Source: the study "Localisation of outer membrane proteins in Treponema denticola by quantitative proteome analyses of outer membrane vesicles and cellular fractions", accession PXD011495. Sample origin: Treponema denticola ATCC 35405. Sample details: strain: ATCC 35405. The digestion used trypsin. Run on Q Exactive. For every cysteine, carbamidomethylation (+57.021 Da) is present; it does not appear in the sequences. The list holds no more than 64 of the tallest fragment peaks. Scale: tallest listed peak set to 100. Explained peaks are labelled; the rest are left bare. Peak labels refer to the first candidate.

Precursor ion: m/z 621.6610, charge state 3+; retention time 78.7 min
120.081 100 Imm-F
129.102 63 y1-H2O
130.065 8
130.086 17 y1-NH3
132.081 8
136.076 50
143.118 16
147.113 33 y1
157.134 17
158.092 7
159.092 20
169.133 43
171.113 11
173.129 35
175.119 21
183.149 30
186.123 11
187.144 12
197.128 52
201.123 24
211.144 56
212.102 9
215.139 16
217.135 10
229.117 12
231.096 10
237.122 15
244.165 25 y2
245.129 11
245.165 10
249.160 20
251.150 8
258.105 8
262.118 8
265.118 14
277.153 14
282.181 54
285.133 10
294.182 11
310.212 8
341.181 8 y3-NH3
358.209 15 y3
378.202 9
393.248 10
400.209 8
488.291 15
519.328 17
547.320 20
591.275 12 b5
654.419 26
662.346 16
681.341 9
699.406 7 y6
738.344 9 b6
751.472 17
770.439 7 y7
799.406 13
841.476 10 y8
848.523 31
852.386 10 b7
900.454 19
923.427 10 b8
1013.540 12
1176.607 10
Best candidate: KAEDFFNAVAADILNPK
Certainty: confident
Other candidates: none found
Mods: none | Elemental formula: C85H131N21O26 | Monoisotopic mass: 1861.9574 Da | Mass error: +2.0 ppm | Source protein: DUF304 domain-containing protein (TDE_2537, Q73JX6) | Protein positions: 153-169 | Stretches of unproven order: K1-F5, D12-L14